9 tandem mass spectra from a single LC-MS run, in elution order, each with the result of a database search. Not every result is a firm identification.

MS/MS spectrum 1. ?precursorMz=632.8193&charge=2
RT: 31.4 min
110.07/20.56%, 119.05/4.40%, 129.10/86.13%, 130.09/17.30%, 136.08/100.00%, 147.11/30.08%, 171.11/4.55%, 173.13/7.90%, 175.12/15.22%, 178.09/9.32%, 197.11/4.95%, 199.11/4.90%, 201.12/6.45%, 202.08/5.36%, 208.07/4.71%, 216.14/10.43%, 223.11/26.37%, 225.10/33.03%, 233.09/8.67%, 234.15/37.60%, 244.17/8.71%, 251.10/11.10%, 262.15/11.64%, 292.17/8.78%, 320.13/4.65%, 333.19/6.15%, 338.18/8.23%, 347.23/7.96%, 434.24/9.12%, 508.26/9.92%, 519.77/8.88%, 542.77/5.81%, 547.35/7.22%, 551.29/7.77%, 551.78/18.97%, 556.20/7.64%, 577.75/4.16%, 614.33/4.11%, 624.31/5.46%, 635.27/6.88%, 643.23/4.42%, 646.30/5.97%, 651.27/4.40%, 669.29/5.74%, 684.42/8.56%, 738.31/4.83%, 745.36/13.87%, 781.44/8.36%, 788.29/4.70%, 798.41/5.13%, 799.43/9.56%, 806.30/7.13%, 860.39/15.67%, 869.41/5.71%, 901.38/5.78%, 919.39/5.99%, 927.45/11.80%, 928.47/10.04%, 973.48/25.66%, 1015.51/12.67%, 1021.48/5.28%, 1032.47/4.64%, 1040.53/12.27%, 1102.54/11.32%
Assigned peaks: 110.07 = imm(H) | 129.10 = y1-H2O | 130.09 = y1-NH3 | 136.08 = imm(Y) | 147.11 = y1 | 244.17 = y2 | 292.17 = b2 | 542.77 = y9-NH3++ | 551.29 = y9++ | 624.31 = prec-NH3++ | 646.30 = y5 | 745.36 = y6 | 860.39 = y7 | 973.48 = y8 | 1021.48 = b8
Top hit: YKIDVHENPK and a sodium ion in place of a proton (+21.982 Da), position not fixed by the fragments
Confidence: 90%
Organism: Candida albicans
Measured neutral mass: 1263.624 Da

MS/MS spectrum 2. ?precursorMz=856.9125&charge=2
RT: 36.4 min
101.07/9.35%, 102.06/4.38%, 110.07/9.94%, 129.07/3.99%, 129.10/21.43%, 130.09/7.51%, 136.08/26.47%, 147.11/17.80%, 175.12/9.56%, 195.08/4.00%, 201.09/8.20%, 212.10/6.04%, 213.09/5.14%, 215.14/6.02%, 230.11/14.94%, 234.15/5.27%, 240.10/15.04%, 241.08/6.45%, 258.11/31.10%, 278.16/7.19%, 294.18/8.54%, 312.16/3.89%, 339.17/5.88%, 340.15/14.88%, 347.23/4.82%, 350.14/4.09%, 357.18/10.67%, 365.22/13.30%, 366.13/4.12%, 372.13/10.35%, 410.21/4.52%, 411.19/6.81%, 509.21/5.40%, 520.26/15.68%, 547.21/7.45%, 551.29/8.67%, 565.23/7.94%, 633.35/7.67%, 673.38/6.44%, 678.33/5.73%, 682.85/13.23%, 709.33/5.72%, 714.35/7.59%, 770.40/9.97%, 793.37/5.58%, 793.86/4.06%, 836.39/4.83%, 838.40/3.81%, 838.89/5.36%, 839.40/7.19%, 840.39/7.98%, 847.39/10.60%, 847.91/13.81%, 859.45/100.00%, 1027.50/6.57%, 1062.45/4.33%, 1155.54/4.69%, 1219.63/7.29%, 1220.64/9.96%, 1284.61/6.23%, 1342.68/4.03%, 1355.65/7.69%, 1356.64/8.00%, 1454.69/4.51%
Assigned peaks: 101.07 = a1 | 102.06 = imm(E) | 110.07 = imm(H) | 129.10 = y1-H2O | 130.09 = y1-NH3 | 147.11 = y1 | 201.09 = AE internal | 230.11 = a2 | 240.10 = b2-H2O | 241.08 = b2-NH3 | 258.11 = b2 | 278.16 = y2 | 339.17 = b3-H2O | 340.15 = b3-NH3 | 357.18 = b3 | 410.21 = b4-H2O | 411.19 = b4-NH3 | 520.26 = y4 | 633.35 = y5 | 678.33 = y11++ | 709.33 = b12-NH3++ | 770.40 = y6 | 847.39 = prec-H2O++ | 847.91 = prec-NH3++ | 1027.50 = y8 | 1062.45 = b9-NH3 | 1284.61 = y10 | 1355.65 = y11 | 1454.69 = y12
Top hit: QEVAEQEQHINQMK isolated at M+1
Confidence: 99%
Mods: none
Organism: Candida albicans
Measured neutral mass: 1711.810 Da (M+1 peak)

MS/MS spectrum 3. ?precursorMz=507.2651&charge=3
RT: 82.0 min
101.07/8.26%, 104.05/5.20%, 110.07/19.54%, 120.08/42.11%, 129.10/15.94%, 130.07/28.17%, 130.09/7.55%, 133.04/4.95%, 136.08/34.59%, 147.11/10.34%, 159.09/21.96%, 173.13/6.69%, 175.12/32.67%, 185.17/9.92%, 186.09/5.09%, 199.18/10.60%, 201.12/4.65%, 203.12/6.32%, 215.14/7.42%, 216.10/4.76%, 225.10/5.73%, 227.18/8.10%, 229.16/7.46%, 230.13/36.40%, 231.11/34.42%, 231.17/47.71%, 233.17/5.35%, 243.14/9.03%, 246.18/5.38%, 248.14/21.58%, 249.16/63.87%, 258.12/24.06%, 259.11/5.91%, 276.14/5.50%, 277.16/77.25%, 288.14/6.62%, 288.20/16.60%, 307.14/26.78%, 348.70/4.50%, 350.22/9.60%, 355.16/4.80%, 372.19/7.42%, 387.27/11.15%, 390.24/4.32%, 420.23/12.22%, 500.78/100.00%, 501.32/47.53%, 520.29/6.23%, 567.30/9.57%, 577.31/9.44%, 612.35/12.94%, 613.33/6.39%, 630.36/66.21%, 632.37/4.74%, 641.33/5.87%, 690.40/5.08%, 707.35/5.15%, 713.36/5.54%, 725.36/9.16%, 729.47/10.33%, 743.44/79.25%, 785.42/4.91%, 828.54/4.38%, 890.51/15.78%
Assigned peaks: 110.07 = imm(H) | 120.08 = imm(F) | 129.10 = y1-H2O | 130.09 = y1-NH3 | 133.04 = imm(C(cam)) | 147.11 = y1 | 159.09 = imm(W) | 185.17 = a2 | 307.14 = y2 | 350.22 = b3 | 420.23 = y3 | 520.29 = b5-H2O | 567.30 = y4 | 707.35 = y6-H2O
Top hit: VIHSTWAGTFLC[+57.0215]K
Confidence: 95%
Mods: carbamidomethylation on C12
Mass error: +5.4 ppm
Organism: Candida albicans
Measured neutral mass: 1518.773 Da

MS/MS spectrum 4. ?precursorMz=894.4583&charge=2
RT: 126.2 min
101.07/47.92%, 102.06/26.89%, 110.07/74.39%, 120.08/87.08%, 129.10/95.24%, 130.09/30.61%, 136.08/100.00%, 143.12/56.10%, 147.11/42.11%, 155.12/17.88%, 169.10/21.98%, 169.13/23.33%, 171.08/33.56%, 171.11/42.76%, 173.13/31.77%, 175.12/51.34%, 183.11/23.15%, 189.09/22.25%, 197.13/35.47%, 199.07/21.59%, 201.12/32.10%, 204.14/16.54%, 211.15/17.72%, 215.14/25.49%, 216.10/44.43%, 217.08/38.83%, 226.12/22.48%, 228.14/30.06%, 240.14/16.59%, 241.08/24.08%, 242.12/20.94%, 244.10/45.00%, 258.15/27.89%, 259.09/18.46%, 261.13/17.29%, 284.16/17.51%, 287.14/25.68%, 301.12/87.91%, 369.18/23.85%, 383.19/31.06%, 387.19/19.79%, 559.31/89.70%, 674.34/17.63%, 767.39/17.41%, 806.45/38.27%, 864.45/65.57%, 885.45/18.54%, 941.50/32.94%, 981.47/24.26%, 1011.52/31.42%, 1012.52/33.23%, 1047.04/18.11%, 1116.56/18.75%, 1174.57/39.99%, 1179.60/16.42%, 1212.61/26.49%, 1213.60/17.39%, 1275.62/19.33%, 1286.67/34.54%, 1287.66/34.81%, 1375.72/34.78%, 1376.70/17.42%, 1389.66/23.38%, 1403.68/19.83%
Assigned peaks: 101.07 = imm(Q) | 120.08 = imm(F) | 136.08 = imm(Y) | 143.12 = a2 | 171.11 = b2 | 175.12 = y1 | 767.39 = y6 | 864.45 = y7 | 885.45 = prec-NH3++ | 1011.52 = y8 | 1012.52 = y8 isotope | 1174.57 = y9 | 1275.62 = y10 | 1389.66 = y11
Top hit: LGVQNTYFPMFVSQR isolated at M+1
Confidence: 99%
Mods: none
Organism: Candida albicans
Measured neutral mass: 1786.902 Da (M+1 peak)

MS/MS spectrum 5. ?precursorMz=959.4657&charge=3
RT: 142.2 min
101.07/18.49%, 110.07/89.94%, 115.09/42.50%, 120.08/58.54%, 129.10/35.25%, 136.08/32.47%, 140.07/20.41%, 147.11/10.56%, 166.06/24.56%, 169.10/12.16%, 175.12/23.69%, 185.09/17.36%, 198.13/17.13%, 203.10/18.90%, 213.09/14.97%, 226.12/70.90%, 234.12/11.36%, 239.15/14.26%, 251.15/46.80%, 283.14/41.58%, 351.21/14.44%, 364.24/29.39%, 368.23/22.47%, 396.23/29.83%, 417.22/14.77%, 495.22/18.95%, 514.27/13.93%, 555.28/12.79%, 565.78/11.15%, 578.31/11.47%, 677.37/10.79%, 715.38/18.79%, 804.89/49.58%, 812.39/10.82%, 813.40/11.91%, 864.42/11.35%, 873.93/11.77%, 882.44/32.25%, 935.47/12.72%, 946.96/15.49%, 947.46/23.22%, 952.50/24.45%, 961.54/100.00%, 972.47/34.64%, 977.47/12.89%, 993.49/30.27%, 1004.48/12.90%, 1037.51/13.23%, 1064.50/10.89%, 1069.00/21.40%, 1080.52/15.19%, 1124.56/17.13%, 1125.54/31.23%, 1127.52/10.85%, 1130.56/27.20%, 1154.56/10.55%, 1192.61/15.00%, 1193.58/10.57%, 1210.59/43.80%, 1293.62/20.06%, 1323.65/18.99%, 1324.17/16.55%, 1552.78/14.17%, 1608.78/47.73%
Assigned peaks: 101.07 = imm(Q) | 110.07 = imm(H) | 120.08 = imm(F) | 136.08 = imm(Y) | 175.12 = y1 | 203.10 = a2 | 213.09 = b2-H2O | 283.14 = PQG internal | 396.23 = PQGL internal | 417.22 = y4 | 495.22 = b5-H2O | 565.78 = y10++ | 677.37 = y6 | 804.89 = y14++ | 864.42 = b15-H2O++ | 882.44 = y23+++ | 946.96 = y16++ | 947.46 = y16++ isotope | 993.49 = y9 | 1004.48 = y17++ | 1069.00 = y18++ | 1125.54 = y19++ | 1130.56 = y10 | 1210.59 = y21++ | 1293.62 = y11 | 1608.78 = y14
Top hit: ETPQGLIEDFHPAFYHGMQFIAGNR isolated at M+1
Confidence: 99%
Mods: none
Organism: Candida albicans
Measured neutral mass: 2875.375 Da (M+1 peak)

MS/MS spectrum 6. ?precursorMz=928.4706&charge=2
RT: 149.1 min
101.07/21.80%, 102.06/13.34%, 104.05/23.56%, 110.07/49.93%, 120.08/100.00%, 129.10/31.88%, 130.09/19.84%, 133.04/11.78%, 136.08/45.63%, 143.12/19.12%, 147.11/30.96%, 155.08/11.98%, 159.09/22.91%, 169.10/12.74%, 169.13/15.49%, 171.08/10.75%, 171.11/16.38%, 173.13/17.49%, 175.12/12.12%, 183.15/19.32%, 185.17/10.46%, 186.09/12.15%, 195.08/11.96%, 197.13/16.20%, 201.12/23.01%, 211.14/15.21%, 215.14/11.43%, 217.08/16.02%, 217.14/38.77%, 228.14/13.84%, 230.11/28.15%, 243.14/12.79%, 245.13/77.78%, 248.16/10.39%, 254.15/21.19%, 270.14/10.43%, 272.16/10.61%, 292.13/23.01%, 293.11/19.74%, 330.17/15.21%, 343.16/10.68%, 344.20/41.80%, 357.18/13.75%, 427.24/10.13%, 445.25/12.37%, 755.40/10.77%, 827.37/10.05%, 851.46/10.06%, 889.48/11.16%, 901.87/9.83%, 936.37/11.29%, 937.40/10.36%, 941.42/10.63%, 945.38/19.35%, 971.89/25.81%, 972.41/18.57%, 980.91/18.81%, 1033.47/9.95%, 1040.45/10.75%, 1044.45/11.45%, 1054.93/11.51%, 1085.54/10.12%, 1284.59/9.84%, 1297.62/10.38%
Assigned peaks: 102.06 = imm(E) | 120.08 = imm(F) | 129.10 = y1-H2O | 130.09 = y1-NH3 | 133.04 = imm(C(cam)) | 147.11 = y1 | 217.08 = b2 | 330.17 = b3
Top hit: TDIVEC[+57.0215]TFLNLDSSIK isolated at M+1
Confidence: 25%
Alternatives: none of these [75%]
Measured neutral mass: 1854.927 Da (M+1 peak)

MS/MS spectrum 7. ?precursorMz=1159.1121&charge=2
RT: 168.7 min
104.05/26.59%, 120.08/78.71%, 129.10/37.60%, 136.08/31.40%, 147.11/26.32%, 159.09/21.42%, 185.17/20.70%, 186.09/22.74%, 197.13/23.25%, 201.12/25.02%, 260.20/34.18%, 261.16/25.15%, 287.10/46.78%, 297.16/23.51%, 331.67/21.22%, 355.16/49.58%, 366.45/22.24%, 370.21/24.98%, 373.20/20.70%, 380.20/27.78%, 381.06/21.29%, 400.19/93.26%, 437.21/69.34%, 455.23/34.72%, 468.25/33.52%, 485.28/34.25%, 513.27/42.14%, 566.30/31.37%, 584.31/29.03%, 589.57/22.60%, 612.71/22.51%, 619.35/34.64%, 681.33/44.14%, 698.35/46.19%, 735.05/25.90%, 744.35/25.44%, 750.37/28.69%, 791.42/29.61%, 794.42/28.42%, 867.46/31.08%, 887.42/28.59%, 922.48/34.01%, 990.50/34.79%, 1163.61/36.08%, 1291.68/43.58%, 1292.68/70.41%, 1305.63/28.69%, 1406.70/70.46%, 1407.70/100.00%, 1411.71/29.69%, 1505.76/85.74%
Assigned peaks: 104.05 = imm(M) | 129.10 = y1-H2O | 147.11 = y1 | 186.09 = AN internal | 201.12 = a2 | 260.20 = y2 | 287.10 = DGN internal | 400.19 = b4 | 513.27 = b5 | 566.30 = b6-H2O | 584.31 = b6 | 619.35 = y5 | 681.33 = b7-NH3 | 698.35 = b7 | 791.42 = y7 | 794.42 = b8-NH3 | 922.48 = y8 | 1163.61 = y11 | 1291.68 = y13 | 1292.68 = y13 isotope | 1406.70 = y14 | 1407.70 = y14 isotope | 1505.76 = y15
Top hit: LDGNIANIVN[+0.9840]GAGLAMATMDIIK isolated at M+1
Confidence: 90%
Mods: deamidation on N10
Organism: Candida albicans
Measured neutral mass: 2316.210 Da (M+1 peak)

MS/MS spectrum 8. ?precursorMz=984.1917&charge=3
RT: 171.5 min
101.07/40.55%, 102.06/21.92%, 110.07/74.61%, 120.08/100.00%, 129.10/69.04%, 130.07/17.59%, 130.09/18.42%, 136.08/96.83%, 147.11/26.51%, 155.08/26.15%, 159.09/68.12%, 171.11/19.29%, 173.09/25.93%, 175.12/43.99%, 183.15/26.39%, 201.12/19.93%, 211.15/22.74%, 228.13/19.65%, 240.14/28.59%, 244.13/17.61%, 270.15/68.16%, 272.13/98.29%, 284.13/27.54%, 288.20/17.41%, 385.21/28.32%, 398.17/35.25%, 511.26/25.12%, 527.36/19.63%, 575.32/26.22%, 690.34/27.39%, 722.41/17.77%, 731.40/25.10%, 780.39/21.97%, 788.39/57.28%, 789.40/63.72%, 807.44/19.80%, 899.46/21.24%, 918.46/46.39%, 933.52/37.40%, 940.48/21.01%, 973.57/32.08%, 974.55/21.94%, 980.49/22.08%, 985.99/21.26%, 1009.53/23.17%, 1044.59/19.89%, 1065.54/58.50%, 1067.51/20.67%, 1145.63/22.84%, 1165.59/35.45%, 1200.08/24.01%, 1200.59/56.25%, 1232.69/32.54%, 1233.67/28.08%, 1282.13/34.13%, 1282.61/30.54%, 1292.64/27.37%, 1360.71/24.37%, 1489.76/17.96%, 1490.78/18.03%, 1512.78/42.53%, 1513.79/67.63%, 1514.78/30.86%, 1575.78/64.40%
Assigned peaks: 102.06 = a1 | 110.07 = imm(H) | 120.08 = imm(F) | 129.10 = y1-H2O | 130.09 = y1-NH3 | 147.11 = y1 | 201.12 = y4-NH3++ | 240.14 = b2-H2O | 244.13 = TAA internal | 272.13 = AAE internal | 385.21 = AAEI internal | 933.52 = b8 | 973.57 = y9 | 980.49 = b18-H2O++ | 1009.53 = y19++ | 1044.59 = y10 | 1065.54 = y20-NH3++ | 1145.63 = y11 | 1232.69 = y12 | 1490.78 = y14
Top hit: EKKPIHAEPPSFVEQ[+0.9840]STAAEILETGIK
Confidence: 75%
Alternatives: none of these [25%]
Measured neutral mass: 2949.553 Da

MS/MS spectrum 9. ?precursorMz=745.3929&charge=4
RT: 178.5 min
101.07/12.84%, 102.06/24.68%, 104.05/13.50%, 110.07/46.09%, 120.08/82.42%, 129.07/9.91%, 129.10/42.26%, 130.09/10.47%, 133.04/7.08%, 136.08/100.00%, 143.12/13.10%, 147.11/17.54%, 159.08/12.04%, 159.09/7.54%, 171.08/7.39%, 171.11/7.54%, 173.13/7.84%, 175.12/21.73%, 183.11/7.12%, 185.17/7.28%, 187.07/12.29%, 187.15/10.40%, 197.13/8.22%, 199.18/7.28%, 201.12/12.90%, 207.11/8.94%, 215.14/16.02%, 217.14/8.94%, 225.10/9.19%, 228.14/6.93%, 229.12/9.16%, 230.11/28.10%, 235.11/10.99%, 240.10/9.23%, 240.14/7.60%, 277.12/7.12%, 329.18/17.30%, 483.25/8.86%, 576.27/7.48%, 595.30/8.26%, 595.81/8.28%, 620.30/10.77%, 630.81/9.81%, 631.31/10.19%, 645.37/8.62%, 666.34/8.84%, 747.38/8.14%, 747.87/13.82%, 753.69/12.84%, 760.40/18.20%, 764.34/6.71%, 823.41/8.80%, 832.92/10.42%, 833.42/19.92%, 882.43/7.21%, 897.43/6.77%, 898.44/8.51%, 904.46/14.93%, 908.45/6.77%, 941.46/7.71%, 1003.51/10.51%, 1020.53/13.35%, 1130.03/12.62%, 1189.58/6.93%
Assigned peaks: 101.07 = imm(Q) | 102.06 = imm(E) | 110.07 = imm(H) | 120.08 = imm(F) | 136.08 = imm(Y) | 173.13 = a2 | 175.12 = y1 | 183.11 = b2-H2O | 201.12 = b2 | 240.14 = b3-H2O | 631.31 = b6-H2O | 747.87 = b13-H2O++ | 833.42 = b22+++
Top hit: SIGYVQ[+0.9840]QQDLHLETSTVREALKFSAR isolated at M+1
Confidence: 10%
Alternatives: SIGYVQQ[+0.9840]QDLHLETSTVREALKFSAR isolated at M+1 [5%]; SIGYVQQQ[+0.9840]DLHLETSTVREALKFSAR isolated at M+1 [5%]; LKNHQIASPTGSSTQPVAISSNDKPSTGR [5%]; none of these [75%]
Measured neutral mass: 2977.542 Da (M+1 peak)

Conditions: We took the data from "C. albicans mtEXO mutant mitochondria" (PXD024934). Source species: Candida albicans. The study examines how loss of the main mitochondrial RNA-degrading complex (mtEXO) changes the mitochondrial proteome of Candida albicans. Proteins from mitochondria isolated from mutant and control strains were compared by LC-MS/MS. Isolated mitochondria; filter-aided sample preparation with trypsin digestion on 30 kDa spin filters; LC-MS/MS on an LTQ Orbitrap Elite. Conditions of this sample: material: isolated mitochondria; extract: FASP trypsin digest. Peptides were produced with trypsin as the protease. Instrument used: LTQ Orbitrap Elite. Fragmentation used: HCD.